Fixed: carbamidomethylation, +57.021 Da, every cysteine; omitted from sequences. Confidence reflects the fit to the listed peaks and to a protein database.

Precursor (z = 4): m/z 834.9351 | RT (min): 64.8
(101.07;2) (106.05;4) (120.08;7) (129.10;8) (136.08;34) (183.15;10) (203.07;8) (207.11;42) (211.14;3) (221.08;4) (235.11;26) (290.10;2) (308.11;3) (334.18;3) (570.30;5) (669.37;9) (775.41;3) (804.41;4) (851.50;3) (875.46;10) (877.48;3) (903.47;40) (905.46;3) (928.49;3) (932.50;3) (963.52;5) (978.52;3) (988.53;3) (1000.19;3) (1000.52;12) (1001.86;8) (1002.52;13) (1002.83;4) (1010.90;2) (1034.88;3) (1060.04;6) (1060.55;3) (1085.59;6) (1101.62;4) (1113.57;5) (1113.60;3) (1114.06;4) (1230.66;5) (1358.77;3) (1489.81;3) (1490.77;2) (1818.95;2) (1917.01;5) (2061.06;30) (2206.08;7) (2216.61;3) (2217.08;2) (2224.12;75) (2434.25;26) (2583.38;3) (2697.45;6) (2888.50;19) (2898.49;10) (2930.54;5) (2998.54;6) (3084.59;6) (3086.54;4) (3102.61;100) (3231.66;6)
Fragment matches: 101.07 is Imm-Q, 106.05 is y1, 136.08 is Imm-Y, 183.15 is int(PI-CO), 203.07 is y2-H2O, 207.11 is a2, 211.14 is int(PI), 221.08 is y2, 235.11 is b2, 290.10 is y3-H2O, 308.11 is y3, 334.18 is b3, 775.41 is b7, 804.41 is y7, 875.46 is y8, 903.47 is b8, 963.52 is y26³⁺, 988.53 is y9, 1000.52 is b9, 1001.86 is y27³⁺, 1002.52 is y18²⁺, 1034.88 is y28³⁺, 1101.62 is y10, 1113.60 is b10, 1230.66 is y11, 1358.77 is y12, 1489.81 is y13, 2061.06 is y19, 2206.08 is y20-H2O, 2224.12 is y20, 2434.25 is y22, 2888.50 is y26, 2930.54 is b26, 3084.59 is y28-H2O, 3102.61 is y28, 3231.66 is b29
ID: AYVDARVQPIYGGTNEIMKELIARQIVSDS (near certain)
Calculated monoisotopic mass: 3335.7184 Da; Mass error: -2.1 ppm; Explained intensity: 81%; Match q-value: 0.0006; Protein's organism: Mus musculus; Order not shown by the fragments: A1-Y2, A5-V7, G13-I17, R24-I26

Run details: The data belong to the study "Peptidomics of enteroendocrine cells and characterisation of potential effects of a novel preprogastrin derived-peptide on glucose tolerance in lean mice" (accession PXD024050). The sample analysed here came from Mus musculus. Digest: trypsin. The experiment used Q Exactive as its mass spectrometer.